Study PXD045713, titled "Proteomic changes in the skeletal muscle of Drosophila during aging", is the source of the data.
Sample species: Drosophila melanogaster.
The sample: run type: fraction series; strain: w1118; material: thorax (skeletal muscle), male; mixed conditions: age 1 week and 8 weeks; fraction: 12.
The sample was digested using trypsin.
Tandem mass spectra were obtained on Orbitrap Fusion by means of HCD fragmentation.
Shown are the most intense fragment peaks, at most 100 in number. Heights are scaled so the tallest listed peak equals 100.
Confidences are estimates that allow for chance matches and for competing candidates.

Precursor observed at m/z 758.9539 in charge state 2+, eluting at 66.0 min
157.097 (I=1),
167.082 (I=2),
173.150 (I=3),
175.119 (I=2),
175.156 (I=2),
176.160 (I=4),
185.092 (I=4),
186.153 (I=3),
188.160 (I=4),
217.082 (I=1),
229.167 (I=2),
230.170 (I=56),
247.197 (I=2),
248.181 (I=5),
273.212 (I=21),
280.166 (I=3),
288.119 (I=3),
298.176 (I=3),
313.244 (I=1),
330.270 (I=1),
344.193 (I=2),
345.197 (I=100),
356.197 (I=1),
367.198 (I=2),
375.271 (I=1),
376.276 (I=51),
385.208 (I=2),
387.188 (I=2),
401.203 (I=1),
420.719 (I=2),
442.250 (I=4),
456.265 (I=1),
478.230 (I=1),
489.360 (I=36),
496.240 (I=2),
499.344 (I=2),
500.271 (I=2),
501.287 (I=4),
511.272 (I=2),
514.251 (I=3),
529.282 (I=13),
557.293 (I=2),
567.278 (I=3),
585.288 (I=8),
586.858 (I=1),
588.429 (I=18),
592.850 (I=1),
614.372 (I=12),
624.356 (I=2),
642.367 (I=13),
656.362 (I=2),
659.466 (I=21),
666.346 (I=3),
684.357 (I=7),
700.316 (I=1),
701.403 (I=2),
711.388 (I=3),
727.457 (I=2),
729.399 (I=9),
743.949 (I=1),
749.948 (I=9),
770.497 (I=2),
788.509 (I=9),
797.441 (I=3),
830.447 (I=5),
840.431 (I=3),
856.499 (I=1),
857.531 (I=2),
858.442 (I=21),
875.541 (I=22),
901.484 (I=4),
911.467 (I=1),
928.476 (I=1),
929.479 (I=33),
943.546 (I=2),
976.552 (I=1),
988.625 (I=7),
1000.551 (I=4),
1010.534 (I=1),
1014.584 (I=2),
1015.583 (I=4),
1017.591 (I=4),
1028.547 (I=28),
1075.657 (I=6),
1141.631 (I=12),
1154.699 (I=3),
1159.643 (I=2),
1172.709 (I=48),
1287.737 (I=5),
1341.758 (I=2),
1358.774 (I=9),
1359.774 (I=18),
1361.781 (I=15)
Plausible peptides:
  (tmt)-DPSLSEAVIK(tmt), almost certain
PTMs: a TMT 6/10/11-plex tag on the N-terminus and a TMT 6/10/11-plex tag on K10
Molecular formula: C62[13C]8H119N13[15N]2O21
Theoretical neutral mass: 1515.8914 Da
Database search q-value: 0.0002
Order not shown by the fragments: none
Peak identities: int PS-CO = 157.10 | int PS-H2O = 167.08 | int PS = 185.09 | int SE = 217.08 | cleaved tag = 230.17 | int PSL-H2O = 280.17 | int SEA = 288.12 | int PSL = 298.18 | b1 = 345.20 | y1 = 376.28 | int PSLS = 385.21 | int SEAV = 387.19 | int LSEA = 401.20 | b2 = 442.25 | y2 = 489.36 | a3 = 501.29 | b3-H2O = 511.27 | int PSLSE = 514.25 | b3 = 529.28 | int PSLSEA = 585.29 | y9^2 = 586.86 | y3 = 588.43 | a4 = 614.37 | b4-H2O = 624.36 | b4 = 642.37 | y4 = 659.47 | a5 = 701.40 | b5-H2O = 711.39 | b5 = 729.40 | precursor-H2O^2 = 749.95 | y5-H2O = 770.50 | y5 = 788.51 | a6 = 830.45 | b6-H2O = 840.43 | y6-H2O = 857.53 | b6 = 858.44 | y6 = 875.54 | a7 = 901.48 | b7-H2O = 911.47 | b7 = 929.48 | y7 = 988.63 | a8 = 1000.55 | b8-H2O = 1010.53 | b8 = 1028.55 | y8 = 1075.66 | b9 = 1141.63 | y9-H2O = 1154.70 | y9 = 1172.71